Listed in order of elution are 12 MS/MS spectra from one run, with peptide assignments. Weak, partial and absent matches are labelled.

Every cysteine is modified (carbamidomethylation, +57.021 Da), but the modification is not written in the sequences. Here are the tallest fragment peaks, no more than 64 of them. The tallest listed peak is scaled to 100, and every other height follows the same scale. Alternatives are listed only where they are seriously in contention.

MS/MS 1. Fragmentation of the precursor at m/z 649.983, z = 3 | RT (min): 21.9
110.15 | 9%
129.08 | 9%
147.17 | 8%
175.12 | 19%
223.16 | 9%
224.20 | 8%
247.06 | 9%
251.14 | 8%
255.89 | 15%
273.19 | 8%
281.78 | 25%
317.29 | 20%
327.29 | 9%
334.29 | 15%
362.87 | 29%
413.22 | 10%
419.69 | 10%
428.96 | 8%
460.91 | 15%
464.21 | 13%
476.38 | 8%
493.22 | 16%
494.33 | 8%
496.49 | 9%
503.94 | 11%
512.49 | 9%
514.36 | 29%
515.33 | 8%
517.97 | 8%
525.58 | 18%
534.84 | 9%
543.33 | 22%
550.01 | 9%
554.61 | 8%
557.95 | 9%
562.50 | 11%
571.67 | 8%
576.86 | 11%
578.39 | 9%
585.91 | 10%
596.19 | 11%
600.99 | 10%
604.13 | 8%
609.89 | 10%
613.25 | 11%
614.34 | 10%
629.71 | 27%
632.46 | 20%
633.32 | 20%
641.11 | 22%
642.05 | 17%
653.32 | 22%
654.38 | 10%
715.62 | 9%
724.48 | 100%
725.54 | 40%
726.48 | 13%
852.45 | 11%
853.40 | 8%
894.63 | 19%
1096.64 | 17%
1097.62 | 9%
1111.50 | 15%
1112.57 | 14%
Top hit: HINQCAQN(deam)SGLPLTHEK (favoured) / HINQCAQ(deam)NSGLPLTHEK (outside chance)
Peak identities under the best match:
ion	m/z
y6	724.48
y6 isotope	725.54
b6^2+ or y6^2+	362.87
y4	514.36
b5	653.32
y8	894.63
y10	1096.64
b10	1111.50
b7	852.45
y11^2+ or b11^2+	613.25
y3	413.22
b5 isotope	654.38
b5^2+	327.29
immonium H	110.15
y10 isotope	1097.62
a2	223.16
b2	251.14
y4 isotope	515.33
b4-NH3	476.38
y1	147.17

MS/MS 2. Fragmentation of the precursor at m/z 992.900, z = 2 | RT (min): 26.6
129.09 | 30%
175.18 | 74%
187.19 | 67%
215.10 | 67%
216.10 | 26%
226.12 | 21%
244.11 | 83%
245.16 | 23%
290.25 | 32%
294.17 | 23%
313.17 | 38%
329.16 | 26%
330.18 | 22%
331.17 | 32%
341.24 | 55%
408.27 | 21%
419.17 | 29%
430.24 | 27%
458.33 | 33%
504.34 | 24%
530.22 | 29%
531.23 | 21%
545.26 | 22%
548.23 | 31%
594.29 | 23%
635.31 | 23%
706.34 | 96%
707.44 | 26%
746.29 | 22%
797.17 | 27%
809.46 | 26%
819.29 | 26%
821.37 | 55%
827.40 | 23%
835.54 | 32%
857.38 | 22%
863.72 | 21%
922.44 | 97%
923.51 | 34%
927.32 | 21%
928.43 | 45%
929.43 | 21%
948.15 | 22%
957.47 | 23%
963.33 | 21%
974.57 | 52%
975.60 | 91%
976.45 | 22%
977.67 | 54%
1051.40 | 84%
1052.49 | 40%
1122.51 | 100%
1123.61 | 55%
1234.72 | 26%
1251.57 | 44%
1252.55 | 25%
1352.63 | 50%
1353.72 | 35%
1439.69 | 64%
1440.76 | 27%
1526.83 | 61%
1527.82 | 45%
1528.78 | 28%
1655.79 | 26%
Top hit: DVNESSTEAETDASEEDR with an M+1 precursor (secure)
Mods: none
Order not fixed by the main ion series: D1-V2
Peak identities:
ion	m/z
y10	1122.51
y8	922.44
y6	706.34
y9	1051.40
y1	175.18
b2	215.10
a2	187.19
y13	1439.69
y14	1526.83
y10 isotope	1123.61
y7	821.37
y12	1352.63
y14 isotope	1527.82
y11	1251.57
y9 isotope	1052.49
y12 isotope	1353.72
y8 isotope	923.51
b4	458.33
y2	290.25
y4	548.23
y3	419.17
y4-H2O	530.22
y13 isotope	1440.76
a4	430.24
y15	1655.79
b3	329.16
y6 isotope	707.44
y11 isotope	1252.55
y5	635.31
b5	545.26

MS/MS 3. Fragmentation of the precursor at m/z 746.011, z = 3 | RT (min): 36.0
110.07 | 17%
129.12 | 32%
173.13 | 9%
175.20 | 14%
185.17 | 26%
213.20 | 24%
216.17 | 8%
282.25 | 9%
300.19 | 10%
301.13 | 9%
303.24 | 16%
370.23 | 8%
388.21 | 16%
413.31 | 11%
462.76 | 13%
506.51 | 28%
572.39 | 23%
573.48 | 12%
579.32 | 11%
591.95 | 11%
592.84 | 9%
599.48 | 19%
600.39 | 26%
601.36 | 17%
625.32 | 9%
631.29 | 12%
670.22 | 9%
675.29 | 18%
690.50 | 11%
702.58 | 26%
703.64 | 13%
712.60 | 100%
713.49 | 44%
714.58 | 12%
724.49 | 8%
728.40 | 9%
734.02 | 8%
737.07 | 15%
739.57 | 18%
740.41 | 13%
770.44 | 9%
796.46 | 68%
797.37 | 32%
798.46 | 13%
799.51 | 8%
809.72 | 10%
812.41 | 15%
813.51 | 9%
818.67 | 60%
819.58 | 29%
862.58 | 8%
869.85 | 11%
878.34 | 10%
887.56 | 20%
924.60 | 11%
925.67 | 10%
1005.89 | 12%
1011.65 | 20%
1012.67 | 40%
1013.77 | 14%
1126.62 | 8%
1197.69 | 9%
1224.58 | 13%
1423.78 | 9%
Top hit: VLSYHPDPEADSKGCFEQR with an M+1 precursor (secure)
Mods: only the fixed ones
Order not fixed by the main ion series: V1-L2, P6-D7, P8-E9, G14-C15
Peak identities:
ion	m/z
y12^2+	712.60
y6	796.46
y14^2+	818.67
y6 isotope	797.37
y8^2+	506.51
a2	185.17
b5	600.39
b2	213.20
a5	572.39
y8	1011.65
y10^2+	599.48
y17^3+	675.29
immonium H	110.07
y2	303.24
b7	812.41
y1	175.20
b11	1224.58
y7^2+	462.76
y15^3+	591.95
y4	579.32
y7	924.60
b3	300.19
b3-H2O	282.25
y10	1197.69
y12	1423.78
b7 isotope	813.51
y3^2+	216.17
y9	1126.62

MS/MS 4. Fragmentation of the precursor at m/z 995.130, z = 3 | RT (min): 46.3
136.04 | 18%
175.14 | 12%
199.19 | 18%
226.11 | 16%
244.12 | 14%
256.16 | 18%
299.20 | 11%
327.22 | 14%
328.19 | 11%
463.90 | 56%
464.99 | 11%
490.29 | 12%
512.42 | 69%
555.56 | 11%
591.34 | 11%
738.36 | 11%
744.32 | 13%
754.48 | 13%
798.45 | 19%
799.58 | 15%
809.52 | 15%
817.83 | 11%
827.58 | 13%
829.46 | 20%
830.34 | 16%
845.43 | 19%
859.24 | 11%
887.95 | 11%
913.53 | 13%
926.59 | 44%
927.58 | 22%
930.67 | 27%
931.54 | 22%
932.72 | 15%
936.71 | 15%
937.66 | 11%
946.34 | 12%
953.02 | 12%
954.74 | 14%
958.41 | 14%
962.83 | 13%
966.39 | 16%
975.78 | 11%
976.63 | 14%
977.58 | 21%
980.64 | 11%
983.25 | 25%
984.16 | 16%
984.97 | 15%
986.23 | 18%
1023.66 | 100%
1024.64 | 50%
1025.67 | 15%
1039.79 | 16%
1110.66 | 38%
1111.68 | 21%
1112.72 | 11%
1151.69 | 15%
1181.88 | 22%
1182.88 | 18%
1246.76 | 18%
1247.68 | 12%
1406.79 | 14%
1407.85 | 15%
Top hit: DGYTAVHTPETEEDQQASPPPNQTTLR with an M+1 precursor (probable)
Mods: none
Order not fixed by the main ion series: D1-H7, P9-Q16, P21-L26
Peak identities:
ion	m/z
y9	1023.66
y9^2+	512.42
y8^2+	463.90
y9 isotope	1024.64
y8	926.59
y10	1110.66
y8 isotope	927.58
y10 isotope	1111.68
y7	829.46
b8	845.43
immonium Y	136.04
b7	744.32
y1	175.14
y4 or b5-H2O	490.29
y11^2+	591.34
b18^2+	980.64

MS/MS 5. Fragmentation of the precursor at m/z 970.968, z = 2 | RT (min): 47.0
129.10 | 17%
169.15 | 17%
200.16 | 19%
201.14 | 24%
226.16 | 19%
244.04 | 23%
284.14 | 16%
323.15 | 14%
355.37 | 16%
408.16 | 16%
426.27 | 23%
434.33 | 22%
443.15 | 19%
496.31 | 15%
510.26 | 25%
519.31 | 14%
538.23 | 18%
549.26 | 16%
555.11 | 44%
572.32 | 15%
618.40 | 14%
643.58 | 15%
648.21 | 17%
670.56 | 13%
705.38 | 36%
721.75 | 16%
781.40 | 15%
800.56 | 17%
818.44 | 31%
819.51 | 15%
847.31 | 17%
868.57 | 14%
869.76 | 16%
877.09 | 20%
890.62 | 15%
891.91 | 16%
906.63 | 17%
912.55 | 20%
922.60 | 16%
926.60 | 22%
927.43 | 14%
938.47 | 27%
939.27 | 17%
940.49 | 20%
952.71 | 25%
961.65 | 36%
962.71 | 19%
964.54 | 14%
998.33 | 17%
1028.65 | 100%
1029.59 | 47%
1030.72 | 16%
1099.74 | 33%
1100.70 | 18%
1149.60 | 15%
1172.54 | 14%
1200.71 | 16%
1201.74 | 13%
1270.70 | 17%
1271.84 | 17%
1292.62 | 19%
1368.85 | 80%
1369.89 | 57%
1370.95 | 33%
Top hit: GAAENEPATAPLLGEENEK with an M+1 precursor (secure)
Mods: none
Order not fixed by the main ion series: G1-A2, E4-N5, P11-L12, E16-K19
Peak identities:
ion	m/z
y9	1028.65
y13	1368.85
y13 isotope	1369.89
y9 isotope	1029.59
b6-NH3	555.11
precursor-H2O^2+	961.65
y6	705.38
y10	1099.74
y7	818.44
b5-NH3	426.27
b10	912.55
b14	1292.62
b5	443.15
b3	200.16
y10 isotope	1100.70
y12	1271.84
y17^2+	906.63
b2	129.10
y5	648.21
y11	1200.71
b6	572.32
y7 isotope	819.51
y4	519.31
y11 isotope	1201.74

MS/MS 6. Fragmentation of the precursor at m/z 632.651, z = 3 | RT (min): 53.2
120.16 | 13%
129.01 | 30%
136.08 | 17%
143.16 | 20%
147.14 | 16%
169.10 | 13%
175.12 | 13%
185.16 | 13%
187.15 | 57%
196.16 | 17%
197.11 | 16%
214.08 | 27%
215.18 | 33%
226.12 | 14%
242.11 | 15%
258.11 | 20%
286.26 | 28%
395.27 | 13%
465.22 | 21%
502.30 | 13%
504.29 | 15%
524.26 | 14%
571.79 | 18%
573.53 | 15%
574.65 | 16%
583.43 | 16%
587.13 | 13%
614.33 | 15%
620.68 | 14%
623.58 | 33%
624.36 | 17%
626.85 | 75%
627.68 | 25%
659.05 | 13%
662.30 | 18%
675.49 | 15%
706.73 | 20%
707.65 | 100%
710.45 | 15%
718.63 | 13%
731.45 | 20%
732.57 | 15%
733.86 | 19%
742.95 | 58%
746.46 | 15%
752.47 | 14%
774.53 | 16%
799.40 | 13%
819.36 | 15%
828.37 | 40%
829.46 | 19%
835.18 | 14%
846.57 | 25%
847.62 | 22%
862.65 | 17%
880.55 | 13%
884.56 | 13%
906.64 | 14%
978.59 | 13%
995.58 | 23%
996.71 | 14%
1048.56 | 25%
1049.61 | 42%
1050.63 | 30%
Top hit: QLGLAPSYADKQ(deam)AFEEK (probable)
Mods: deamidation on Q12
Order not fixed by the main ion series: S7-A9, A13-F14
Peak identities:
ion	m/z
y12^2+	707.65
precursor-H2O^3+	626.85
y13^2+	742.95
y15^2+	828.37
y5	623.58
y1-H2O	129.01
a2	214.08
y8	995.58
b5-H2O	465.22
y2-H2O	258.11
immonium Y	136.08
y1	147.14
b14^2+	746.46
b2	242.11
y8 isotope	996.71
y6	752.47
y16^2+	884.56
y7	880.55
immonium F	120.16
b4-NH3	395.27
y14^2+	799.40
y11^2+	659.05

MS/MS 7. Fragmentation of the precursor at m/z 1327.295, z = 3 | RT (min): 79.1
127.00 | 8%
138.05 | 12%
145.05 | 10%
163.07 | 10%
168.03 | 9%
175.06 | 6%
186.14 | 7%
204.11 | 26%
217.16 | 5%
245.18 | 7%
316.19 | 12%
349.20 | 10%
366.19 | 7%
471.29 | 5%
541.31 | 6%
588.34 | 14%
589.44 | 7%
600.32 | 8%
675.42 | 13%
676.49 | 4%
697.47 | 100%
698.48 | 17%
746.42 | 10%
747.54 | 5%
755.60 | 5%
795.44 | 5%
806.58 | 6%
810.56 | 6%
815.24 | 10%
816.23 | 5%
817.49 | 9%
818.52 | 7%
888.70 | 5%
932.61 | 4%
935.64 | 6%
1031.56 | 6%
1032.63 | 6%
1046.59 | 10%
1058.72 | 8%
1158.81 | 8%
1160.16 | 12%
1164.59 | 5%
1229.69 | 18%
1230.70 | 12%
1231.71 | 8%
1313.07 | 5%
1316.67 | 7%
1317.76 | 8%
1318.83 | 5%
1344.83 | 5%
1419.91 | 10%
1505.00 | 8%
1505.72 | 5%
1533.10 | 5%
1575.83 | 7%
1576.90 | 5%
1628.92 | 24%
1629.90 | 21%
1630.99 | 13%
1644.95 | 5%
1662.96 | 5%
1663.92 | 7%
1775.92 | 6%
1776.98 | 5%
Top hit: ASPAATPQAHVSDEAAASPGAPFAFPSQSPWEAASPTNTR with an M+2 precursor (favoured) / ASPAATPQAHVSDEAAASPGAPFAFPSQ(deam)SPWEAASPTNTR with an M+1 precursor (outside chance)
Peak identities under the best match:
ion	m/z
y15	1628.92
y15 isotope	1629.90
y11	1229.69
y5	588.34
y6	675.42
y11 isotope	1230.70
y7	746.42
y15^2+	815.24
y8	817.49
y22^2+	1158.81
y5 isotope	589.44
y12	1316.67
b17	1575.83
b11	1031.56
b21-H2O^2+	935.64
y1	175.06
y16	1775.92
y7 isotope	747.54
a6	471.29
y16 isotope	1776.98
b17 isotope	1576.90
y16^2+	888.70
b18	1662.96
b9	795.44
b10	932.61
y6 isotope	676.49

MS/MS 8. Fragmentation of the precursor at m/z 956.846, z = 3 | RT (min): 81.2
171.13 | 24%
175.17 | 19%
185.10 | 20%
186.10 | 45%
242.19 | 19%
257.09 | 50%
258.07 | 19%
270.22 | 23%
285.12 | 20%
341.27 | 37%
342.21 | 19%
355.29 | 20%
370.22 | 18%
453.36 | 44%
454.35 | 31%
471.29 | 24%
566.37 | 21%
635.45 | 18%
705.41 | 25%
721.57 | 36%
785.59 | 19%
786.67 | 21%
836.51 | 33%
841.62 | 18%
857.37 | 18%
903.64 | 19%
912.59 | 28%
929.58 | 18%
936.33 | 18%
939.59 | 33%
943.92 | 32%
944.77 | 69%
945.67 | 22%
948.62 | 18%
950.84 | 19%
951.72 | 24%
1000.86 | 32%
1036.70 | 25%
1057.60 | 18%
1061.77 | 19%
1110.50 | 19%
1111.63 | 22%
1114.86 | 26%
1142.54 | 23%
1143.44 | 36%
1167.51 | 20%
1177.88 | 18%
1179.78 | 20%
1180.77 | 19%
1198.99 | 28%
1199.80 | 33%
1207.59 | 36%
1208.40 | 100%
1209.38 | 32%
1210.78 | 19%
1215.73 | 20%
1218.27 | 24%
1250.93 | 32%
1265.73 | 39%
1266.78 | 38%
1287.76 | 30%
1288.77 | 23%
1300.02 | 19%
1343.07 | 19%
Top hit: NAALTIGNILPLNKM(ox)PEGTVVSNVEEK with an M+1 precursor (probable)
Mods: oxidation on M15
Order not fixed by the main ion series: N1-A2, G7-I9, P11-M15, P16-T19, S22-K27
Peak identities:
ion	m/z
b3	257.09
b2	186.10
b5-H2O	453.36
y18^2+	1000.86
y17^2+	943.92
y12	1287.76
y22^2+	1198.99
y6	705.41
b5	471.29
y21^2+	1142.54
y12 isotope	1288.77
b6-H2O	566.37
precursor-H2O^3+	950.84
y8	903.64
y10 or b11-NH3	1061.77
b4	370.22

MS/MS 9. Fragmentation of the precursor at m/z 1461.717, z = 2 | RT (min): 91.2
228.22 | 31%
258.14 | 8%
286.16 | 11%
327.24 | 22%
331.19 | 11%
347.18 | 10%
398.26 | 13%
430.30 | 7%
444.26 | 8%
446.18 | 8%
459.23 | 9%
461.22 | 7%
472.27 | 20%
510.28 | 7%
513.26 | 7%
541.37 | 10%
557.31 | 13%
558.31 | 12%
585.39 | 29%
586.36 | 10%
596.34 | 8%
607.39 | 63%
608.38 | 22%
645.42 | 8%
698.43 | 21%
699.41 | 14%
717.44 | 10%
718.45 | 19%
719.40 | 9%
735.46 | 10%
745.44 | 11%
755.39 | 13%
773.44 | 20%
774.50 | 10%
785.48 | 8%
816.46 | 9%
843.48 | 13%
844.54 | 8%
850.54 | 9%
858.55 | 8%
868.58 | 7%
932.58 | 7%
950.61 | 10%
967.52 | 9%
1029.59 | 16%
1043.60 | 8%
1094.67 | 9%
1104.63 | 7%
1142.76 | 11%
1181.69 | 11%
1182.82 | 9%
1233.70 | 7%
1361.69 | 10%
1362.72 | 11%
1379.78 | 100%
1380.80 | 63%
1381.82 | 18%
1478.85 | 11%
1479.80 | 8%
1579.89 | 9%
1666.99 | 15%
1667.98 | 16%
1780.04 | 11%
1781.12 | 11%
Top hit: VQVACPGMWILSTVPTSGSSQQPYAEK with an M+1 precursor (secure)
Mods: only the fixed ones
Order not fixed by the main ion series: V1-Q2, P6-M8, P15-T16, G18-S19, S20-Q21, A25-K27
Peak identities:
ion	m/z
y13	1379.78
y13 isotope	1380.80
y5	607.39
b2	228.22
b3	327.24
y5 isotope	608.38
y6-NH3	718.45
b9	1029.59
y16 isotope	1667.98
y16	1666.99
b8	843.48
b4	398.26
b5	558.31
y14	1478.85
y17 isotope	1781.12
y13-NH3	1362.72
y17	1780.04
b10	1142.76
y11	1181.69
y6-H2O	717.44
y3	347.18
y6	735.46
b5-NH3	541.37
y13-H2O	1361.69
y8	950.61
y15	1579.89
y6-NH3 isotope	719.40
y10	1094.67
b8 isotope	844.54
y2-H2O	258.14
y14 isotope	1479.80
y8-H2O	932.58
y4	510.28

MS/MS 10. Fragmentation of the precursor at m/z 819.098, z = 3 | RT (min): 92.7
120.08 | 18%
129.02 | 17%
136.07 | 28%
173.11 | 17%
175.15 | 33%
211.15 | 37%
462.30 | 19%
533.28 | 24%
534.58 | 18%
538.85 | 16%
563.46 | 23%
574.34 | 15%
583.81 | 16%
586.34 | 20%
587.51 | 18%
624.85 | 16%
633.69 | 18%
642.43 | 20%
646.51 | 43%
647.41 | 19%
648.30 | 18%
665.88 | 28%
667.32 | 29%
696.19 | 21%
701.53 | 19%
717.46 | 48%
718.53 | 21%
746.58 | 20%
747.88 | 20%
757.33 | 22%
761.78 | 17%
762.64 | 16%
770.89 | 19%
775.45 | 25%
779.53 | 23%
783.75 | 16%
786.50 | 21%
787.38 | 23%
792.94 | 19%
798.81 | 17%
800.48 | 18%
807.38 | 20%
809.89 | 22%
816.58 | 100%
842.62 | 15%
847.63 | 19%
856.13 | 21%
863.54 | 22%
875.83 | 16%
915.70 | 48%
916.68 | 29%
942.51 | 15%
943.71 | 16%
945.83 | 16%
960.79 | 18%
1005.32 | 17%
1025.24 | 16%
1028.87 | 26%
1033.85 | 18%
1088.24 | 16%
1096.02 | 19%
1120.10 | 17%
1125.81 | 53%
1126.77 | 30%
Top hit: FM(ox)KN(deam)QIYTTADPLVVAINPFR (favoured) / FM(ox)KNQ(deam)IYTTADPLVVAINPFR (outside chance)
Peak identities under the best match:
ion	m/z
y7	816.58
y10	1125.81
y8	915.70
y6	717.46
y5	646.51
y1	175.15
y10 isotope	1126.77
y8 isotope	916.68
immonium Y	136.07
b11^2+	665.88
y9	1028.87
y4	533.28
y10^2+	563.46
b6	779.53
y6 isotope	718.53
y5 isotope	647.41
b13^2+	770.89
b7	942.51

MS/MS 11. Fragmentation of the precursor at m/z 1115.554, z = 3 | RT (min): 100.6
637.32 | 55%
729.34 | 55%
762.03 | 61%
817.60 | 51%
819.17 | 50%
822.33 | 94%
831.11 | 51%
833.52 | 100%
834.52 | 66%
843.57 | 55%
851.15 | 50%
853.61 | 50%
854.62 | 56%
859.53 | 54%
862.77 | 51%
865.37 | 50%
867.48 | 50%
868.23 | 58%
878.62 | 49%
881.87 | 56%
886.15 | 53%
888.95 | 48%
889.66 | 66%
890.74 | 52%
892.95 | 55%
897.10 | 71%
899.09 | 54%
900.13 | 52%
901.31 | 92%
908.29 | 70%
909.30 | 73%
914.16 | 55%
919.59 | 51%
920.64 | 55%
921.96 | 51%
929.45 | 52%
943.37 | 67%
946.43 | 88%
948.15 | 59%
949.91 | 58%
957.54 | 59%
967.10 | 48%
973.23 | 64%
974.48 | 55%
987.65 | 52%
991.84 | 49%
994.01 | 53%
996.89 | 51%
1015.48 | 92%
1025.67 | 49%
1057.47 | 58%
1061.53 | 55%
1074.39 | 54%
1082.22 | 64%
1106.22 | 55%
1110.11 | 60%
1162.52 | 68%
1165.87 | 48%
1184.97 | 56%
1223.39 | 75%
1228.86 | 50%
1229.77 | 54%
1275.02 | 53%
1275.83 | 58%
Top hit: no confident match

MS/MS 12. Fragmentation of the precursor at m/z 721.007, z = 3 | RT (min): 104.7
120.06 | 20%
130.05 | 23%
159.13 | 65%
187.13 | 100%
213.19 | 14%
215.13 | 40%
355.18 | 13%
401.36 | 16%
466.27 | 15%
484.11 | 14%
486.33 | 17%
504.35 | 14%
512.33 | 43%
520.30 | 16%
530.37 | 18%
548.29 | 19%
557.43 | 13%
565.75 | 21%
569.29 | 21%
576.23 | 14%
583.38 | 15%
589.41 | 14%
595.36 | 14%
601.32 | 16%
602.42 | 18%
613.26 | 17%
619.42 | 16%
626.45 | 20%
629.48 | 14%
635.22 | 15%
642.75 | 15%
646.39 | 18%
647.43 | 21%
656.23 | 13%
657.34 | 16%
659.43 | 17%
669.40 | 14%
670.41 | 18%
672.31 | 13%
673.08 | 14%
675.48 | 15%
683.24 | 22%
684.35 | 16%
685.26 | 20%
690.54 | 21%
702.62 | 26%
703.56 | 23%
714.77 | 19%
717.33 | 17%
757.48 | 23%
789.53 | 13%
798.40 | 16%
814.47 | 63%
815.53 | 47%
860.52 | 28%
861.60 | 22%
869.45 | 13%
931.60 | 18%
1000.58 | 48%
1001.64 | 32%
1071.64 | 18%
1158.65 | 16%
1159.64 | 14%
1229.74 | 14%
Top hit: DVEGFVAAAAASAWGSSAHENI with an M+1 precursor (secure)
Mods: none
Order not fixed by the main ion series: D1-V2, E3-G4, S12-A13, H19-I22
Peak identities:
ion	m/z
a2	187.13
immonium W	159.13
y8	814.47
y9	1000.58
y4	512.33
b2	215.13
y9 isotope	1001.64
b9	860.52
b15^2+	702.62
y7	757.48
b6	647.43
immonium F	120.06
precursor-H2O^3+	714.77
b5	548.29
y10 or b12-H2O	1071.64
y6	670.41
b10	931.60
b5-H2O	530.37
b4	401.36
a6	619.42
y11	1158.65
a5	520.30
y5	583.38
y12	1229.74
b6-H2O	629.48
y11 isotope	1159.64
b8 or b17^2+	789.53

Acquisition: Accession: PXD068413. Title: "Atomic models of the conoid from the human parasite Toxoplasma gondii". The biological source of the sample is Toxoplasma gondii. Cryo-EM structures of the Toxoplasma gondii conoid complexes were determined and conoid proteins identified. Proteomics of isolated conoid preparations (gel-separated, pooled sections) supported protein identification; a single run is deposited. Protease: trypsin. The mass spectrometer was Orbitrap Eclipse. MS2 resolution: low (0.5 m/z tolerance).